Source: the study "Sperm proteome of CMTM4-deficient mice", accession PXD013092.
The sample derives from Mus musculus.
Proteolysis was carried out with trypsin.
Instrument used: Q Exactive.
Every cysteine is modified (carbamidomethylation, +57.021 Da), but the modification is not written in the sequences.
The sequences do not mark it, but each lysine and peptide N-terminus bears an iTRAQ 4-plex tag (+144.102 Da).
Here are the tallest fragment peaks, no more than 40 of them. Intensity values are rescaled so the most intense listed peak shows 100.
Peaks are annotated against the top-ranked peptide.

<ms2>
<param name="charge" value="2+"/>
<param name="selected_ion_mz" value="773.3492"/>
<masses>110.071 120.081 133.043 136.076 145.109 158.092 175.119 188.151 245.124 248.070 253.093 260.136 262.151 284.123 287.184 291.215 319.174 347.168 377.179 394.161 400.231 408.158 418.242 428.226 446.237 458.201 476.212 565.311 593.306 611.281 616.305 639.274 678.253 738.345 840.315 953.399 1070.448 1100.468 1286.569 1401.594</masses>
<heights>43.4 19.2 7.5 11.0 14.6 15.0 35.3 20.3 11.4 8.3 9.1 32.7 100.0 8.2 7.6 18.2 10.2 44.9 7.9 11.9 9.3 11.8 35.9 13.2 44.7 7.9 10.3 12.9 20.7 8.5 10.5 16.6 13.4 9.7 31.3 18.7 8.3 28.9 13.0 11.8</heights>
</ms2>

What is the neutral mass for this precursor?
Subtract 1.00728 from the m/z and multiply the result by 2: 1544.684 Da.

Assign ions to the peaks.
y2 262.151; b2 347.168; b3 446.237; a3 418.242; y1 175.119; b1 260.136; y7 840.315; y9 1100.468; b4 593.306; imm F 120.081; y8 953.399; y1-NH3 158.092; whole tag 145.109; b3-H2O 428.226; y11 1286.569; a4 565.311; y2-NH3 245.124; a2 319.174; internal-SC 248.070; y3 377.179; imm C(cam) 133.043

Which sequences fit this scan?
DSVFLSCSEDSR
Estimated probability: 99%

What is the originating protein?
Methylosome protein WDR77 (Wdr77, Q99J09), residues 180 to 191.

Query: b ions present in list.
b1, b2, b3 and b4.